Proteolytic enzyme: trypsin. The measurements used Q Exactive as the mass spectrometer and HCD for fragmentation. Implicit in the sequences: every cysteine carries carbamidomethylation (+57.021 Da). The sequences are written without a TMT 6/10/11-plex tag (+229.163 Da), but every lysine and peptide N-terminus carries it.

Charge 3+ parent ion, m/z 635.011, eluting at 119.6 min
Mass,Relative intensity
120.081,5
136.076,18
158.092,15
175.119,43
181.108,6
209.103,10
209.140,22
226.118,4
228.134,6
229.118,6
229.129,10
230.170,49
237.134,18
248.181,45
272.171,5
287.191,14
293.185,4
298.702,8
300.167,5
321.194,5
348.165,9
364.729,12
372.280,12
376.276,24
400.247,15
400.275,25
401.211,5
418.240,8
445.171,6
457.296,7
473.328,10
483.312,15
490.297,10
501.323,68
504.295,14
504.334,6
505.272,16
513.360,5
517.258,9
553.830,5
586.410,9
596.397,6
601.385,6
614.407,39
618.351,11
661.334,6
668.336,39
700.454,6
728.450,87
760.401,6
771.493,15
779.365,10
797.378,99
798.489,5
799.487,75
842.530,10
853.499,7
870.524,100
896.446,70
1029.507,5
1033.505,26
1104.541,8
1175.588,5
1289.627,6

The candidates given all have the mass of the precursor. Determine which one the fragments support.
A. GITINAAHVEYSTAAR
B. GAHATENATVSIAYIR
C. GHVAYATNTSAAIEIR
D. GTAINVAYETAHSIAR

The peptide is GITINAAHVEYSTAAR (A).

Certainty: near certain
Annotated peaks:
175.119	y(1)
418.240	y(4)
505.272	y(5)
668.336	y(6)
797.378	y(7)
896.446	y(8)
1033.505	y(9)
517.258	y(9)++
1104.541	y(10)
1175.588	y(11)
1289.627	y(12)
287.191	b(1)
400.275	b(2)
501.323	b(3)
614.407	b(4)
728.450	b(5)
799.487	b(6)
870.524	b(7)
504.295	b(8)++
553.830	b(9)++
618.351	b(10)++
158.092	y(1)-NH3
229.129	y(2)-NH3
300.167	y(3)-NH3
401.211	y(4)-NH3
779.365	y(7)-H2O
483.312	b(3)-H2O
596.397	b(4)-H2O
853.499	b(7)-NH3
372.280	a(2)
473.328	a(3)
586.410	a(4)
700.454	a(5)
771.493	a(6)
842.530	a(7)
181.108	int. AH-CO
209.103	int. AH
209.140	int. HV-CO
228.134	int. IN
229.118	int. VE
237.134	int. HV
136.076	Imm-Y
230.170	intact tag